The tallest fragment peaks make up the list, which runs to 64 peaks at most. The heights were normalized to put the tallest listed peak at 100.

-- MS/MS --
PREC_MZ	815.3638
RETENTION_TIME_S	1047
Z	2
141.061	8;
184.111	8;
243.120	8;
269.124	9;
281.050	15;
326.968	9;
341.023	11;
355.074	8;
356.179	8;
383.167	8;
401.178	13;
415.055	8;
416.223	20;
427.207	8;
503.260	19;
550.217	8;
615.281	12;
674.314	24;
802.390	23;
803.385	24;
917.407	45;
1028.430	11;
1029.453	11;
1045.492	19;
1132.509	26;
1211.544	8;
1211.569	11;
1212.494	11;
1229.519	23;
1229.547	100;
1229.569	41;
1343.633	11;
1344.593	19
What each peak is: {"b3-H2O": 269.124, "b4-H2O": 383.167, "b4": 401.178, "y4": 416.223, "y5": 503.260, "y12^2": 615.281, "y7": 674.314, "y8": 802.390, "y9": 917.407, "y10-NH3": 1028.430, "y11": 1132.509, "y12-H2O": 1211.544, "y12": 1229.547}
Best candidate: GTQNPSQDQGNSPSGR, probable
Mass error: -0.5 ppm; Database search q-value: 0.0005; Measured neutral mass: 1628.713 Da

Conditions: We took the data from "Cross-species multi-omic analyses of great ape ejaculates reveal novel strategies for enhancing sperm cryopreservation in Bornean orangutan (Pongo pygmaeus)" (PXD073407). Species listed for the study: Pan troglodytes and Pongo pygmaeus. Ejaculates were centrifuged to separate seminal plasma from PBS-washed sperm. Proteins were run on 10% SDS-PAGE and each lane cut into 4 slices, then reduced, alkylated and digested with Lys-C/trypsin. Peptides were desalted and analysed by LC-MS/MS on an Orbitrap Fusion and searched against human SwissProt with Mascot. The proteins had been digested by trypsin. The peptides were measured on Orbitrap Fusion.